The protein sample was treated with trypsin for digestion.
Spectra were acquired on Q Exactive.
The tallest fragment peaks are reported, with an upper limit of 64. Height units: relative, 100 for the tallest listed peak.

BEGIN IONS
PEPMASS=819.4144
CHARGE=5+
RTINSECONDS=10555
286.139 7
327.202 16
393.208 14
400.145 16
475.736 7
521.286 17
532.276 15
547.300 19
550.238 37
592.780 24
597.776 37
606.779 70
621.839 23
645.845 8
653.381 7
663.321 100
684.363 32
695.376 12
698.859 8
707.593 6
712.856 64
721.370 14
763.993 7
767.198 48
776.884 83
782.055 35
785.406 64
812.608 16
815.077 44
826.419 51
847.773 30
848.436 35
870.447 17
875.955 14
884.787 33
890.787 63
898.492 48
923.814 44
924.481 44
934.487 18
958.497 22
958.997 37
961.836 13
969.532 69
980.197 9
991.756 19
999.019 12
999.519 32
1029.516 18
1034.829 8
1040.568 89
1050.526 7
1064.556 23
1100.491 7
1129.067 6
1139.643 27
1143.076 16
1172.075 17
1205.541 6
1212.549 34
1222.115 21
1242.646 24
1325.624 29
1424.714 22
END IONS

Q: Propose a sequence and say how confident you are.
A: MMHTRPEESLLVQVVSQMEKETNQQVAALTHQMIR
ID confidence: high, 99%

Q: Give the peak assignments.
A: 663.32 = b11 2+, 1040.57 = y9, 776.88 = b13 2+, 606.78 = b10 2+, 969.53 = y8, 712.86 = b12 2+, 785.41 = y6, 826.42 = b14 2+, 898.49 = y7, 597.78 = b10-H2O 2+, 550.24 = b9 2+, 1212.55 = b10, 684.36 = y5, 847.77 = y22 3+, 1325.62 = b11, 1139.64 = y10, 1424.71 = b12, 547.30 = y4, 934.49 = y16 2+, 870.45 = y15 2+, 1172.08 = y20 2+, 327.20 = internal-VQV, 400.15 = b3, 875.96 = b15 2+, 393.21 = y6 2+, 999.02 = y17 2+